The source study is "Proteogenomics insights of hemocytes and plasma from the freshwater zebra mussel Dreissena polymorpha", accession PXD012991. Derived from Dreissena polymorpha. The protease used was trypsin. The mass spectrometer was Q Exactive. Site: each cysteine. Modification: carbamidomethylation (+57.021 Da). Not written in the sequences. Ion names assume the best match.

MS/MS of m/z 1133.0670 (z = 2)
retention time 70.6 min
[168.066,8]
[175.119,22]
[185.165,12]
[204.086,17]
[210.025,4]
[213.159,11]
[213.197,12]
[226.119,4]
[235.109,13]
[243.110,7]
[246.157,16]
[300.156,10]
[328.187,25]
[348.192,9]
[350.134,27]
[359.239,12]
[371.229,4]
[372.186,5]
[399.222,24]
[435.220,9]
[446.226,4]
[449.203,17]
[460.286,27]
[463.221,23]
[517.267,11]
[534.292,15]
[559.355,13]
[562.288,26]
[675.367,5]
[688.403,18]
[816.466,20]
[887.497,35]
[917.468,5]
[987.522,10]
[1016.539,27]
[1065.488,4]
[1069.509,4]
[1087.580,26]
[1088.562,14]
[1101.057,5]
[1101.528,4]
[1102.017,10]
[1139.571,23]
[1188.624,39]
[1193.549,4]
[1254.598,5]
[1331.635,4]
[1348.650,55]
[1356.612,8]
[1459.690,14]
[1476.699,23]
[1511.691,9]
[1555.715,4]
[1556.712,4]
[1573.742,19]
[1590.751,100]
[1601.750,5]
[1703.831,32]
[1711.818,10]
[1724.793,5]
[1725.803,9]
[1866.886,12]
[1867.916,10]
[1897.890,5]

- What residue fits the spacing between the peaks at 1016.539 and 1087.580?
  The residue mass of alanine (A) is 71.037, which matches the gap of 71.041.

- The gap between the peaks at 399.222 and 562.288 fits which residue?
  The difference is 163.066, which corresponds to tyrosine (Y), residue mass 163.063.

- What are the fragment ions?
  y1 +R: 175.119
y2 +A: 246.157
y3 +L: 359.239
y4 +T: 460.286
y5 +V: 559.355
y6 +E: 688.403
y7 +Q: 816.466
y8 +A: 887.497
y9 +E: 1016.539
y10 +A: 1087.580
y11 +T: 1188.624
y12 +C: 1348.650
y13 +Q: 1476.699
y14 +N: 1590.751
y15 +I: 1703.831
y16 +Y: 1866.886
b2 +VL: 213.159
b3 +D: 328.187
b4 +A: 399.222
b5 +Y: 562.288
b6 +I: 675.367
b8 +NQ: 917.468
y12-NH3: 1331.635
y13-NH3: 1459.690
y14-NH3: 1573.742
a2: 185.165
a4: 371.229
a5: 534.292
int(AY): 235.109
int(NQ): 243.110
int(LDA): 300.156
int(AYI): 348.192
int(DAY): 350.134
int(LDAY): 463.221

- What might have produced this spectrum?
  VLDAYINQCTAEAQEVTLAR
Confidence: 99%

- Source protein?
  BRO1 domain-containing protein (DPMN_094536, A0A9D4R2R7), residues 176 to 195.

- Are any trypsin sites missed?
  It has none.